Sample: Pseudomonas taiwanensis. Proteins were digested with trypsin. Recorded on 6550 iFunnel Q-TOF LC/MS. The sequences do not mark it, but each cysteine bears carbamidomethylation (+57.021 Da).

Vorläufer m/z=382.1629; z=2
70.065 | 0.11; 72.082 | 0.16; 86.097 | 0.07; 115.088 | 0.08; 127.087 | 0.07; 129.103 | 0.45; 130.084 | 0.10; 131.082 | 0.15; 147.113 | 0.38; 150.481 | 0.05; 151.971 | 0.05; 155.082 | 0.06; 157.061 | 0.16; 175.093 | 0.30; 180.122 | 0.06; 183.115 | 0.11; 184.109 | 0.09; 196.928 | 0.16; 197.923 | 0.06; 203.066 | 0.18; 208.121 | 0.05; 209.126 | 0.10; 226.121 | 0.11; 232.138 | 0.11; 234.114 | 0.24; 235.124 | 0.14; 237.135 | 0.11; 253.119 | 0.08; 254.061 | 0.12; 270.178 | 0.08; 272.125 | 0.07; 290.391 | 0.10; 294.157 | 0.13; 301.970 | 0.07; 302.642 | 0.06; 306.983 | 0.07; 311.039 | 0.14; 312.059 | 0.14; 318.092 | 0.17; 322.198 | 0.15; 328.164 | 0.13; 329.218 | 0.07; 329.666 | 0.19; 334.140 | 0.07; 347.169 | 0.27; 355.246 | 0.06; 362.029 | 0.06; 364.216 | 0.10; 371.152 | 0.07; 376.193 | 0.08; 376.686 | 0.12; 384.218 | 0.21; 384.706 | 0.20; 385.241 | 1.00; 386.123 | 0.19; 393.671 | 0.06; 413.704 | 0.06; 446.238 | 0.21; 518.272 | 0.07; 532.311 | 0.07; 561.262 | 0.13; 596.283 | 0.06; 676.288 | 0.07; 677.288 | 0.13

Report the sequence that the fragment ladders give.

The precursor ion (m/z 382.1629, charge 2+) has a neutral mass of 762.311 Da.

y series (read from the C-terminus; start 19.018, water plus a proton):
y2 232.138: +213.120 = a gap, perhaps G + R, or N + V
y3 347.169: +115.031 = a gap consistent with D
y4 446.238: +99.069 = V
y5 561.262: +115.024 = D
y6 676.288: +115.026 = D
From the final y ion to the whole peptide (MH+): 87.03 = S

b fragments, read from the N-terminus, starting with one proton (1.007):
b2 203.066: +202.059 = a gap, perhaps A + M, or D + S
b3 318.092: +115.026 = D

Putting the steps together: SDDV<115.031><213.120>. This is not a full sequence.

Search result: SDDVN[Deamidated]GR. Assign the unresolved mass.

N[Deamidated] accounts for the 115.031 gap (calc. 115.027).
GR accounts for the 213.120 gap (calc. 213.123).
Total: 762.314 Da calculated, 762.311 Da from the precursor.

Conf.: near certain
Marked peaks: 232.138: y2, 347.169: y3, 446.238: y4, 561.262: y5, 676.288: y6, 203.066: b2, 318.092: b3, 72.082: V immonium